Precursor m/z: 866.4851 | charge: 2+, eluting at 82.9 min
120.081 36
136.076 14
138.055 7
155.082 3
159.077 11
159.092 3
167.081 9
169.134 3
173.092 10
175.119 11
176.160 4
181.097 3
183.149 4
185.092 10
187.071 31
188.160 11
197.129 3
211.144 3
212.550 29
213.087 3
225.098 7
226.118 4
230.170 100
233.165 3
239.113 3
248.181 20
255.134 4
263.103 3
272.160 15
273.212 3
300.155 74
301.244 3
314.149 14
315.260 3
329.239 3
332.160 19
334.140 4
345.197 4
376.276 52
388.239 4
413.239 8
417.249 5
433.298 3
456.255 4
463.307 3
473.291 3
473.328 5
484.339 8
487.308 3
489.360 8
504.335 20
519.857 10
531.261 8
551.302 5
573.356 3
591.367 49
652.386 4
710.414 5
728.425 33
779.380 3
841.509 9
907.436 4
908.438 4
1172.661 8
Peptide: DAILFPSFIHSQK(tmt) (0.50) or DALLFPSFIHSQK(tmt) (0.50)
Mass alone cannot separate the I and L versions.
Measured neutral mass: 1730.956 Da
Annotated peaks under the best match: 230.170 intact tag, 300.155 b3, 376.276 y1, 591.367 y3, 120.081 F immonium, 728.425 y4, 187.071 b2, 504.335 y2, 332.160 int FPS, 272.160 a3, 314.149 int FPS-H2O, 159.077 a2, 185.092 int PS, 167.081 int PS-H2O, 841.509 y5, 413.239 b4, 1172.661 y8, 225.098 int HS, 710.414 y4-H2O, 573.356 y3-H2O, 487.308 y2-NH3

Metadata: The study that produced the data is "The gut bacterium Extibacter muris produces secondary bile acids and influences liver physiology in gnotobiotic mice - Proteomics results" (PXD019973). The sample material stems from Mus musculus. Mice were colonized from birth with the minimal microbiota Oligo-MM with or without Extibacter muris and fed a low-fat or high-fat diet for eight weeks. Liver proteomes were measured by TMT-labelled untargeted proteomics to assess the effect of E. muris colonization. Sample conditions: material: liver. Proteins were cut into peptides with trypsin. The data come from Q Exactive HF.